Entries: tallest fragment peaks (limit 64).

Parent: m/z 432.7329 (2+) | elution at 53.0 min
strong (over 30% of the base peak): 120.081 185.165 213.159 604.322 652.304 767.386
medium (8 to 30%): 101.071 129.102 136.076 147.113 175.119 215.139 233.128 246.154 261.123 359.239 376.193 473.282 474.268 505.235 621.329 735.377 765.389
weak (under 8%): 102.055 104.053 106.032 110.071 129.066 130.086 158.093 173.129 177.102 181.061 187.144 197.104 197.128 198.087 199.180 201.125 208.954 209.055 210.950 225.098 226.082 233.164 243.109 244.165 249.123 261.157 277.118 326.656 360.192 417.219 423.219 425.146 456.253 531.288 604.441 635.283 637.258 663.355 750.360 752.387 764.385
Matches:
* VLFEGGSR (98%)
Modified residues: none
Elemental formula: C38H61N11O12
Error: +1.3 ppm
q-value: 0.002
Observed mass: 863.451 Da
Annotation: E immonium at 102.06 | F immonium at 120.08 | y1-NH3 at 158.09 | y1 at 175.12 | a2 at 185.17 | b2 at 213.16 | internal FE-CO at 249.12 | internal FE at 277.12 | y6 2+ at 326.66 | y4 at 376.19 | y5 at 505.24 | y6-NH3 at 635.28 | y6 at 652.30 | y7 at 765.39

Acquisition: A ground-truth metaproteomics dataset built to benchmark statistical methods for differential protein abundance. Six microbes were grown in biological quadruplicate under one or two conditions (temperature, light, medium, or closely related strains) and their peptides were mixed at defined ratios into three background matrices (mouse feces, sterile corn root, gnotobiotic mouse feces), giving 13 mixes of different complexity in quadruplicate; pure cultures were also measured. Enzyme used for proteolysis: trypsin. Spectra from Orbitrap Exploris 480, fragmentation method HCD.